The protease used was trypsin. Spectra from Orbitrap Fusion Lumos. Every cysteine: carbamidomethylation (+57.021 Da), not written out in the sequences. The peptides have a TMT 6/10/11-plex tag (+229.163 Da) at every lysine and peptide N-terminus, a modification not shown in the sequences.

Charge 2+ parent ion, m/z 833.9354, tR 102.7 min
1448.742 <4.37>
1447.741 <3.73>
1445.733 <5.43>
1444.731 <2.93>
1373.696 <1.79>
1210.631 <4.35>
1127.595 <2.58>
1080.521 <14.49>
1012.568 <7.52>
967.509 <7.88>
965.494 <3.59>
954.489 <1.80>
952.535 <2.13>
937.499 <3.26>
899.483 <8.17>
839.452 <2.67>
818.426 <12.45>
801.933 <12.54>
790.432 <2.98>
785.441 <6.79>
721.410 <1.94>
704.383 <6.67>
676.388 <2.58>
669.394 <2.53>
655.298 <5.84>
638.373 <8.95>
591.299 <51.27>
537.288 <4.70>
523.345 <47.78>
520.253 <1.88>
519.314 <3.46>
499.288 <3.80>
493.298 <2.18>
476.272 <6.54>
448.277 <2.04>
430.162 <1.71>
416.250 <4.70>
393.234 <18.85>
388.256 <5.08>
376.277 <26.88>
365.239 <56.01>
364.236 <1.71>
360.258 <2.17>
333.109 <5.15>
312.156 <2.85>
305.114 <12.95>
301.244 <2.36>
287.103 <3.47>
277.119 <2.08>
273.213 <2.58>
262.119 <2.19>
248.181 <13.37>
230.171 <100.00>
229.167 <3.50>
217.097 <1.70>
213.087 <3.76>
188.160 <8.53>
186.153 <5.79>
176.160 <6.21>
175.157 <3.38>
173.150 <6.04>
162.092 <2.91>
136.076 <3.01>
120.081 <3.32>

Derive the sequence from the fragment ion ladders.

The neutral mass of the precursor (m/z 833.9354, 2+) is 1665.856 Da.

y series, C-terminal end first, starting from the mass of water plus a proton (19.018):
y1 376.277: +357.259 = K(+229.16)
y2 523.345: +147.068 = F
y3 638.373: +115.028 = D
y4 785.441: +147.068 = F
y5 899.483: +114.042 = N
y6 1012.568: +113.085 = L/I
y7 1127.595: +115.027 = D
Last y -> MH+ (whole peptide): 539.27 = a gap that fits M(+15.99) + Y, after taking off the terminal +229.16 (order open)

The b series is read from the N-terminus and starts from a proton (1.007):
b1 393.234: +392.227 = Y with the terminal +229.16
b3 655.298: +262.064 = a gap that fits D + M(+15.99), or M + M (order open)

Joining the ladders at b 393.234 and y 1127.595: 147.04 = M(+15.99)

The matched peptide reads YM[Oxidation]DINFDFK and has a calculated mass of 1665.848 Da. Caveat: nothing in these steps tells L from I.

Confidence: 0.98
Peak labels: 376.28 y1, 523.35 y2, 638.37 y3, 785.44 y4, 899.48 y5, 1012.57 y6, 1127.60 y7, 393.23 b1, 655.30 b3, 1210.63 y8-CH4SO, 476.27 b2-CH4SO, 591.30 b3-CH4SO, 704.38 b4-CH4SO, 818.43 b5-CH4SO, 965.49 b6-CH4SO, 1080.52 b7-CH4SO, 365.24 a1, 801.93 precursor-CH4SO++, 120.08 imm(F), 136.08 imm(Y), 230.17 tag ion